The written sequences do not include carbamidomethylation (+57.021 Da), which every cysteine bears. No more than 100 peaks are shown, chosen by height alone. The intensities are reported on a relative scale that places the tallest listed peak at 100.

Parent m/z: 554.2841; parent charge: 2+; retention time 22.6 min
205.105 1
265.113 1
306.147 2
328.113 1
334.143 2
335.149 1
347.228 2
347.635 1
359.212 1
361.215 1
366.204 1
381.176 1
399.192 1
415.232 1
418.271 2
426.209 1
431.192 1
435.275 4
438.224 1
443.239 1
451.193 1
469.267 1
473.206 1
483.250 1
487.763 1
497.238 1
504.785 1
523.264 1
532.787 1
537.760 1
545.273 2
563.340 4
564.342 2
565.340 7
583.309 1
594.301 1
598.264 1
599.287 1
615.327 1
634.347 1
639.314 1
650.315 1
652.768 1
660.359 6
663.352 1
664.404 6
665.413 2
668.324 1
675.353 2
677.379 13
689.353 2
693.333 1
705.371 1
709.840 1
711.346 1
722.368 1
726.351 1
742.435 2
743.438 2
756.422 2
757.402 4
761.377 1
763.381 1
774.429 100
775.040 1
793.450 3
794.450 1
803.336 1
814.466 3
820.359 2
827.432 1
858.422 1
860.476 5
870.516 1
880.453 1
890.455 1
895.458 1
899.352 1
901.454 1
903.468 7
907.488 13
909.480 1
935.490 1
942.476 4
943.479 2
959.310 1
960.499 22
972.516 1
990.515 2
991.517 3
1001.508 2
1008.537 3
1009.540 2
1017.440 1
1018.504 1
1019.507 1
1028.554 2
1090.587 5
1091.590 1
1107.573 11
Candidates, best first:
1. FGEPNQFIR (0.99)
Calculated mass: 1106.5509 Da | Share of listed intensity explained: 61% | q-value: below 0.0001 | Observed mass: 1106.554 Da
Assignments: 435.28 y3 +FIR | 563.34 y4 +Q | 677.38 y5 +N | 774.43 y6 +P | 903.47 y7 +E | 960.50 y8 +G | 334.14 b3 +FGE | 431.19 b4 +P | 820.36 b7 +NQF | 660.36 y5-NH3 | 757.40 y6-NH3 | 443.24 y7-H2O^2 | 942.48 y8-H2O | 803.34 b7-NH3 | 306.15 a3 | 545.27 prec-H2O^2 | 1107.57 prec | 564.34 y4+i | 943.48 y8-H2O+i
Likely also present: VTNEVFALSK (2+, m/z 554.31): 418.27 y4 | 565.34 y5 | 664.40 y6 | 793.45 y7

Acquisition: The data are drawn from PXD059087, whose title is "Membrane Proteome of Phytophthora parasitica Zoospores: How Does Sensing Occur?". The biological source of the sample is Phytophthora nicotianae. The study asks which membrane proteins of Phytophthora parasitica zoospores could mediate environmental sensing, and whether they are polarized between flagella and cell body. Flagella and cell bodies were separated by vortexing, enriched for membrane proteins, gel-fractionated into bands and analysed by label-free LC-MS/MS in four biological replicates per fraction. The sample: material: zoospore flagella membrane fraction; time: zoospore stage; medium: V8 liquid medium, then 2% water agar for 7 days, zoospores released in water; extract: membrane-enriched (Mem-PER), SDS-PAGE gel band in-gel tryptic digest. The proteins had been digested by trypsin. The peptides were measured on timsTOF Pro.